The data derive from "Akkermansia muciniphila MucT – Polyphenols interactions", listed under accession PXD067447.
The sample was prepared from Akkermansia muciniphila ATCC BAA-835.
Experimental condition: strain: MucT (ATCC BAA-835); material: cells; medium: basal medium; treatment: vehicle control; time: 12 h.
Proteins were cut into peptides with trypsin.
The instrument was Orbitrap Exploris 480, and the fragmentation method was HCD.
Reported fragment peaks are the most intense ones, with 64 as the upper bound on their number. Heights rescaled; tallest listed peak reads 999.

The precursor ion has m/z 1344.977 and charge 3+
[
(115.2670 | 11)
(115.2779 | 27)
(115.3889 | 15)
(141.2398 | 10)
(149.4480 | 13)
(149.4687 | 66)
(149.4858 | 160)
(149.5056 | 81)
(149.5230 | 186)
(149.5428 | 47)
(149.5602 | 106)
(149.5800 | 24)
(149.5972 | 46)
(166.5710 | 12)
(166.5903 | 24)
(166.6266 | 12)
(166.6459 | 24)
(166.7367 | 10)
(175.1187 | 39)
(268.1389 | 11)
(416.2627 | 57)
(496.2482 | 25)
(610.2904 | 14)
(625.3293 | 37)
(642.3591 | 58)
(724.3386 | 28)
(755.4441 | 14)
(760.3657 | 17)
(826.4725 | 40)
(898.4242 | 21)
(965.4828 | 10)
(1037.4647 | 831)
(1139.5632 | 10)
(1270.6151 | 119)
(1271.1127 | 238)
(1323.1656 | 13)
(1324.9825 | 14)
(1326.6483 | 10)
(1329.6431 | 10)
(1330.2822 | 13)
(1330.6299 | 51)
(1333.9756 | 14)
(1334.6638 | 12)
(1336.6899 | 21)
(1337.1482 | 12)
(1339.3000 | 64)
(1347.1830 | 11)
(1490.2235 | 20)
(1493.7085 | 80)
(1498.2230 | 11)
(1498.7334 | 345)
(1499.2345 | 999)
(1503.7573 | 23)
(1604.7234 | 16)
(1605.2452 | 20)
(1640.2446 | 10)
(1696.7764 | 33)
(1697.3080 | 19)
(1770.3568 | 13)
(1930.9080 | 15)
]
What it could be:
* [-17.0265]-QRVENNPTDPQTRFELGQALFDCGNYTEAIPELQR	90%
Theoretical neutral mass: 4031.9072 Da | Matched intensity: 72% | Bonds covered: 14 of 34 | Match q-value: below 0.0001 | Protein: Tetratricopeptide repeat protein (Amuc_1443, B2UKZ2) | Position in protein: 333-367 | Protein's organism: Akkermansia muciniphila | Order not shown by the fragments: Q1-R2, V3-E4, P7-D9, P10-R13, F14-E15, L16-L20, F21-D22, C23-E28, P31-E32, L33-Q34
Peak assignments: 175.1187 y1; 268.1389 b2; 416.2627 y3; 496.2482 b4; 610.2904 b5; 625.3293 y5-17; 642.3591 y5; 724.3386 b6; 755.4441 y6; 760.3657 b13^2+; 826.4725 y7; 898.4242 b15^2+; 1037.4647 b9; 1139.5632 b20^2+; 1270.6151 b22^2+; 1271.1127 b22^2+ 13C; 1326.6483 y23-18^2+; 1339.3000 prec-17^3+; 1490.2235 y26-17^2+; 1493.7085 y13; 1498.7334 y26^2+; 1499.2345 y26^2+ 13C